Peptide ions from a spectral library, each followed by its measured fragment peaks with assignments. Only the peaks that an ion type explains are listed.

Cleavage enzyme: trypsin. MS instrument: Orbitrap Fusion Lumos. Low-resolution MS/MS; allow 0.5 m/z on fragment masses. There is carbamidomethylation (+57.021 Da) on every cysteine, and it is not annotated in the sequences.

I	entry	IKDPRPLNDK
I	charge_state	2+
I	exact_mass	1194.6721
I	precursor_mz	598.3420
            Ion m/z  relative abundance                 Ion
              839.4                 999                 y7+
              129.1                 546             y1-H2O+
              420.3                 446                y7++
              357.3                 248                 b3+
              242.2                 117                 b2+
              822.4                 108             y7-NH3+
              541.9                  91                y9++
              821.4                  86             y7-H2O+
              589.5                  75             p-H2O++
              147.1                  75                 y1+
              262.2                  63                 y2+
              586.4                  59                 y5+
              954.4                  53                 y8+
              244.2                  53             y2-H2O+
              610.3                  33                 b5+
              225.2                  32             b2-NH3+
              840.3                  30         y7+ isotope
              934.6                  15                 b8+
How sure: 99%

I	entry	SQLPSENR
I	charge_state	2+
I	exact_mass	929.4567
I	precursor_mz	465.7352
            Ion m/z  relative abundance                 Ion
              602.3                 999                 y5+
              216.2                 614                 b2+
              715.3                 385                 y6+
              289.2                  97                 y2+
              301.7                  79                y5++
              505.2                  68                 y4+
              199.0                  55             b2-NH3+
              585.3                  54             y5-NH3+
              329.3                  47                 b3+
              175.1                  45                 y1+
              188.2                  32                 a2+
              584.2                  31             y5-H2O+
              198.1                  26             b2-H2O+
              698.3                  25             y6-NH3+
              826.4                  25             y7-NH3+
              418.2                  16                 y3+
How sure: 99%

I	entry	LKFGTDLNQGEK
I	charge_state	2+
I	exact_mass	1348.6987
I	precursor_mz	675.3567
            Ion m/z  relative abundance                 Ion
              129.2                 999             y1-H2O+
              242.1                 214                 b2+
              618.8                 175               y11++
              688.4                 131                 y6+
              961.5                 110                 y9+
              147.2                  86                 y1+
              575.3                  79                 y5+
              461.2                  78                 y4+
              389.2                  70                 b3+
              333.2                  53                 y3+
              904.4                  52                 y8+
              120.1                  43          immonium F
              529.3                  43             b5-H2O+
              558.2                  40             y5-NH3+
              225.1                  38             b2-NH3+
              371.2                  34             b3-H2O+
              361.3                  31                 a3+
             1108.5                  30                y10+
How sure: 99%

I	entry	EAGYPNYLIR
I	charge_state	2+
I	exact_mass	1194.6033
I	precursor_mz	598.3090
            Ion m/z  relative abundance                 Ion
              775.4                 999                 y6+
              136.1                 429          immonium Y
              183.1                 166             b2-H2O+
              173.1                 157                 a2+
              388.2                 106                y6++
              175.2                  93                 y1+
              258.1                  93                 b3+
              678.4                  88                 y5+
              564.3                  72                 y4+
              777.3                  55             b7-H2O+
              776.4                  51         y6+ isotope
              288.2                  51                 y2+
              758.4                  46             y6-NH3+
              547.3                  40             y4-NH3+
              995.4                  40                 y8+
              795.3                  35                 b7+
              240.1                  31             b3-H2O+
How sure: 99%

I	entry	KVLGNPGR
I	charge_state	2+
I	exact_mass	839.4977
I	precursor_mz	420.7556
            Ion m/z  relative abundance                 Ion
              613.3                 999                 y6+
              500.3                 481                 y5+
              712.4                 326                 y7+
              312.2                 248             y3-NH3+
              175.2                 187                 y1+
              323.1                 173             b3-H2O+
              228.1                  89                 b2+
              666.3                  52                 b7+
              614.1                  44         y6+ isotope
              713.4                  33         y7+ isotope
              200.2                  33                 a2+
              211.2                  25             b2-NH3+
How sure: 98%